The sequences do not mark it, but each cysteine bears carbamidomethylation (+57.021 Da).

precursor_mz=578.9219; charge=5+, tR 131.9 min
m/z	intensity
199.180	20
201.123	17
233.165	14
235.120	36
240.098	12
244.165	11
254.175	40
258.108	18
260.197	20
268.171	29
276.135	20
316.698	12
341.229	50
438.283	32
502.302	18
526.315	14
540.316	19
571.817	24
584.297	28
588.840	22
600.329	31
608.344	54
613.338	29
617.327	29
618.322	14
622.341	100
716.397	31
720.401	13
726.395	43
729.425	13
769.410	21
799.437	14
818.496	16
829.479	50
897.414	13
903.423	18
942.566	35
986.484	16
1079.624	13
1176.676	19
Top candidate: ALRPPPPRPCTPVSTSPHLLVDQNLK
Assignment confidence: 99%
Formula: C128H212N38O36S
Monoisotopic mass: 2889.5647 Da
Share of listed intensity explained: 61%
Cleavages seen: 15 of 25
Protein's organism: Homo sapiens
Order not shown by the fragments: A1-R3, P7-C10, P12-V13, S14-S16, Q23-N24, L25-K26
Annotated peaks: int PH (235.120); y2 (260.197); b5^2 (268.171); b6^2 (316.698); b3 (341.229); b4 (438.283); y4 (502.302); y9^2 (540.316); b10^2 (571.817); y10^2 (588.840); b11-18^2 (613.338); y5 (617.327); b11^2 (622.341); y6 (716.397); b13^2 (720.401); y13^2 (726.395); y7 (829.479); y8 (942.566); y9 (1079.624); y10 (1176.676)

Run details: Organism: Homo sapiens. Proteolytic enzyme: trypsin. The data were collected using HCD fragmentation.